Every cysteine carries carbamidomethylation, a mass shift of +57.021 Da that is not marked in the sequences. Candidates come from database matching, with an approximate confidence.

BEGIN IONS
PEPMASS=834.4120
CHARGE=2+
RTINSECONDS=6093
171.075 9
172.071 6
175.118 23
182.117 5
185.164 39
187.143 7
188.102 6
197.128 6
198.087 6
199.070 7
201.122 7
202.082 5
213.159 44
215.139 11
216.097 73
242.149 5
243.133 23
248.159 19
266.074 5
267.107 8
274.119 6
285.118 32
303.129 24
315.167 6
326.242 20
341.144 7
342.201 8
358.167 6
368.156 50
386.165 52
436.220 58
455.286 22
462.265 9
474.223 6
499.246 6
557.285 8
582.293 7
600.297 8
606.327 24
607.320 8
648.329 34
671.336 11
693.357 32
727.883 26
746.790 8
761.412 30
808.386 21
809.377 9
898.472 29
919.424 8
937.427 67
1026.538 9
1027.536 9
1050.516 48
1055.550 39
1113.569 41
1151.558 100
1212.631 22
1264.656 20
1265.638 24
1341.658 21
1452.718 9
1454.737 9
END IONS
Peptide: TNSTLTIEDSGIGMTK
Conf.: very strong
Formula: C68H118N18O28S | Calculated mass: 1666.8084 Da | Cleavages seen: 11 of 15 | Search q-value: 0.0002
Identified fragments: 248.159: y2, 436.220: y4, 606.327: y6, 693.357: y7, 808.386: y8, 937.427: y9, 1050.516: y10, 1151.558: y11, 1264.656: y12, 1452.718: y14, 216.097: b2, 303.129: b3, 919.424: y9-H2O, 198.087: b2-H2O, 199.070: b2-NH3, 285.118: b3-H2O, 386.165: b4-H2O, 499.246: b5-H2O, 600.297: b6-H2O, 188.102: a2, 187.143: internal-TL-CO, 197.128: internal-TL-H2O, 202.082: internal-NS, 215.139: internal-TL, 243.133: internal-IE, 315.167: internal-SGIG
Looks chimeric with: LVLEVSQHLGESTVR/2 at m/z 833.96, with 175.118: y1, 213.159: b2, 326.242: b3, 455.286: b4, 462.265: y4, 648.329: y6, 761.412: y7, 898.472: y8, 1113.569: y10, 1212.631: y11

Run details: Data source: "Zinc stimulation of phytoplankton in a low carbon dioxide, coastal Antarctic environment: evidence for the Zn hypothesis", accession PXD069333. The sample: organism: marine phytoplankton community (marine metagenome); material: seawater particulate biomass on GFF filter; setting: coastal Antarctic surface ocean, shipboard incubation. For digestion, trypsin was used. Acquisition instrument: Orbitrap Fusion.